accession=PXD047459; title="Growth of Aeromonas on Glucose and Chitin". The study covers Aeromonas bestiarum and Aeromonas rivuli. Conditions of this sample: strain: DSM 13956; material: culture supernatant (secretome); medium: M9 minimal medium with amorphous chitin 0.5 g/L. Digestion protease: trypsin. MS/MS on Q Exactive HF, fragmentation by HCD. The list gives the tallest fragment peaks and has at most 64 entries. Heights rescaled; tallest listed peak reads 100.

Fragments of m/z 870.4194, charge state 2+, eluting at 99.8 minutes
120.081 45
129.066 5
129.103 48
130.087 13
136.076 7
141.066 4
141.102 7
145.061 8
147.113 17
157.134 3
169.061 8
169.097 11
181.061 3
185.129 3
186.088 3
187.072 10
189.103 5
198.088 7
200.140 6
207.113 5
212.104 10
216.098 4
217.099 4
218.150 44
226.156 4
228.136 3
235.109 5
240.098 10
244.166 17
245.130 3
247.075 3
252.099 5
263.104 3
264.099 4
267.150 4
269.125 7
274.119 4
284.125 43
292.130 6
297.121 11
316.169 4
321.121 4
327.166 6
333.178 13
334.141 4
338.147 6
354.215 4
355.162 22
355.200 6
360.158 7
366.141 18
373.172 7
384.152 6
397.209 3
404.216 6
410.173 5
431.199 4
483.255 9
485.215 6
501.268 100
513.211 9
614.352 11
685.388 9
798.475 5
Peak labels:
mz,ion
147.113,y1
218.150,y2
333.178,y3
404.216,y4
501.268,y5
614.352,y6
685.388,y7
798.475,y8
187.072,b2
129.103,y1-H2O
130.087,y1-NH3
200.140,y2-H2O
483.255,y5-H2O
169.061,b2-H2O
240.098,b3-H2O
297.121,b4-H2O
384.152,b5-H2O
129.066,int(GA)
141.102,int(PA-CO)
145.061,int(GS)
157.134,int(LA-CO)
169.097,int(PA)
185.129,int(LA)
186.088,int(GAG)
198.088,int(AGS-H2O)
207.113,int(SF-CO)
216.098,int(AGS)
217.099,int(SF-H2O)
235.109,int(SF)
245.130,int(ML)
247.075,int(DM)
263.104,int(FD)
274.119,int(GSF-H2O)
284.125,int(PAD)
292.130,int(GSF)
316.169,int(MLA)
355.162,int(PADA)
360.158,int(DML)
397.209,int(IPAD)
410.173,int(FFD)
431.199,int(DMLA)
120.081,imm. F
Interpretation: EGAGSFFDMLAIPADAK (75%) / EGAGSFFDMIAIPADAK (25%)